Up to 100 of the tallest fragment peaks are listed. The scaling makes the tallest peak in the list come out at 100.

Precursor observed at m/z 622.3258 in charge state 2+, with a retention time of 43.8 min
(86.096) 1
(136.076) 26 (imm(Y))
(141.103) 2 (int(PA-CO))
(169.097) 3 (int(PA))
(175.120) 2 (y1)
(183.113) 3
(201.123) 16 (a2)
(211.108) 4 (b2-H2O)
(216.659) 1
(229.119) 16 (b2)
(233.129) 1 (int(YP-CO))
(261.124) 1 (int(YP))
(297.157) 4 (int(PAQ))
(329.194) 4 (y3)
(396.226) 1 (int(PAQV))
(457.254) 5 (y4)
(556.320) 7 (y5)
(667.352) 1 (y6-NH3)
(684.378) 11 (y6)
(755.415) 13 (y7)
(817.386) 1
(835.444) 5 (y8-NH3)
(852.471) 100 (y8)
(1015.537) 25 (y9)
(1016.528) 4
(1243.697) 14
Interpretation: EVYPAQVQGPR (very high, 99%)
Modified residues: none | Error: +1.1 ppm | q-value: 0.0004 | Measured neutral mass: 1242.637 Da

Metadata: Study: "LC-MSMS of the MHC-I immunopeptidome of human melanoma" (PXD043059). Source organism: Homo sapiens. Sample details: extract: MHC class I immunoprecipitated peptides. The experiment did not involve protease digestion of the sample. The experiment used orbitrap as its mass spectrometer.